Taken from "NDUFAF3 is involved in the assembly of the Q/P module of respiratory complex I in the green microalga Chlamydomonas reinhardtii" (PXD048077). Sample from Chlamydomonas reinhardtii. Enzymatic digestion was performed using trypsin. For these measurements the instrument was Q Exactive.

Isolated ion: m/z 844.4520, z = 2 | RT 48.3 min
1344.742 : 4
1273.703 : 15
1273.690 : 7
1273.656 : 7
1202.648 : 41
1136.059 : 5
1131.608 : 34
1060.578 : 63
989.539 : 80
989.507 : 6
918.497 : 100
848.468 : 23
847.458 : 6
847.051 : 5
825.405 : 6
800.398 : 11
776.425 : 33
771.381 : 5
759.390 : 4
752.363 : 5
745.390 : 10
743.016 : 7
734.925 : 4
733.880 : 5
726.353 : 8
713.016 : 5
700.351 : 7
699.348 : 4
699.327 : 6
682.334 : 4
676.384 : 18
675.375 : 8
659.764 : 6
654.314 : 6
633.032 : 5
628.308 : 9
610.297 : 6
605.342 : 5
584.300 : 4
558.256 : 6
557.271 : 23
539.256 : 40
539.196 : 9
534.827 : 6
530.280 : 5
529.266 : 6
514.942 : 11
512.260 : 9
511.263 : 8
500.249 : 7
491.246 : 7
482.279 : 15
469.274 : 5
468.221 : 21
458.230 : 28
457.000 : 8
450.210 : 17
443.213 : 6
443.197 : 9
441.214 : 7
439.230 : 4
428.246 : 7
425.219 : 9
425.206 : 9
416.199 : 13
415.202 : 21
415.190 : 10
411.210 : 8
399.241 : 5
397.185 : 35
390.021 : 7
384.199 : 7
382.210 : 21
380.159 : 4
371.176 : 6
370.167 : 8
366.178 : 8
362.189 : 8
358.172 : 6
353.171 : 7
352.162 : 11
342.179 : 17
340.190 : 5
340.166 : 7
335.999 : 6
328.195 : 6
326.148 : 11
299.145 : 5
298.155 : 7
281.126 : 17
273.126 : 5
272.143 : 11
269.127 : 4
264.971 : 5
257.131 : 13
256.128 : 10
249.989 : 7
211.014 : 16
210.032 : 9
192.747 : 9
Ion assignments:
b5-H2O	326.15
b6-H2O	397.19
b6	415.19
b7-H2O	468.22
b8-H2O	539.26
b8	557.27
b9-H2O	610.30
b9	628.31
y7	675.38
b10	699.35
b11-H2O	752.36
y8-NH3	759.39
y8	776.43
y20-NH3^2	800.40
y9	847.46
y10	918.50
y11	989.54
y12	1060.58
y13	1131.61
y14	1202.65
y15	1273.69
y16	1344.74
First choice: AAGGSAAAAAAAATALSSAAR (prob. 90%)
Molecular formula: C68H118N24O26; Monoisotopic mass: 1686.8649 Da; Mass error: +14.5 ppm; Matched intensity: 46%; Bonds covered: 10 of 20; From protein: TIR domain-containing protein (CHLRE_06g278186v5, A0A2K3DP27); Species: Chlamydomonas reinhardtii